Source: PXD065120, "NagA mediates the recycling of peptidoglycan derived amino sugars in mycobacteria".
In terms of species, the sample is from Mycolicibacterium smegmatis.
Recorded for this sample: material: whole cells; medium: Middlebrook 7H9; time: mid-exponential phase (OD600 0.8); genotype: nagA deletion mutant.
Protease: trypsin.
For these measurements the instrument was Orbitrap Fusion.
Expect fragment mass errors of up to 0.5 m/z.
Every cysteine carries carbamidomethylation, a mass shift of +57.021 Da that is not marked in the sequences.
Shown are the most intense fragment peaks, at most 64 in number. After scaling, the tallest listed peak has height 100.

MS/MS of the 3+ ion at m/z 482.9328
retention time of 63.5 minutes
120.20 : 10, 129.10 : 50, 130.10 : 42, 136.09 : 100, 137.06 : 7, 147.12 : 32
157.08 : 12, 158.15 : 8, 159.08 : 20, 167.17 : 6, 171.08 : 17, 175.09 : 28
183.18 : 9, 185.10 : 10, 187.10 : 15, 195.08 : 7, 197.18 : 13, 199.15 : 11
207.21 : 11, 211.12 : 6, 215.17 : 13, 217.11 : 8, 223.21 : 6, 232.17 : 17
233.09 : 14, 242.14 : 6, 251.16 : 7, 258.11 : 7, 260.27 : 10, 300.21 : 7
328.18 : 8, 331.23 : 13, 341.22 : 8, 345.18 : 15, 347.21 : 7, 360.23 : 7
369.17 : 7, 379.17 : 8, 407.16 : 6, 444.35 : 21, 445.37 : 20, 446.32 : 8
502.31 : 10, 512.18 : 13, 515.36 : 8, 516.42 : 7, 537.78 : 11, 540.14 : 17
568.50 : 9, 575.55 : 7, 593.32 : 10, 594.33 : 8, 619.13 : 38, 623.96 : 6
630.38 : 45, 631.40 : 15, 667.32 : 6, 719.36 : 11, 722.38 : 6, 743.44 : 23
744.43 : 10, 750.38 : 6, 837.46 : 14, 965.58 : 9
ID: LPTGLKDEFDALK
P(correct): 99%
Other contenders: none
Elemental formula: C66H107N15O21
Calculated mass: 1445.7766 Da
Share of listed intensity explained: 27%
Bond coverage: 11 of 12
Species: Mycolicibacterium smegmatis
Order taken from the database: F9-D10
Fragment assignments: 129.10 is y1-H2O+, 619.13 is y11++, 147.12 is y1+, 540.14 is y9++, 837.46 is y7+, 331.23 is y3+, 593.32 is y5+, 260.27 is y2+, 120.20 is immonium F, 568.50 is y10++, 965.58 is y8+, 183.18 is a2+, 341.22 is a4+, 369.17 is b4+, 211.12 is b2+, 667.32 is y12++, 722.38 is y6+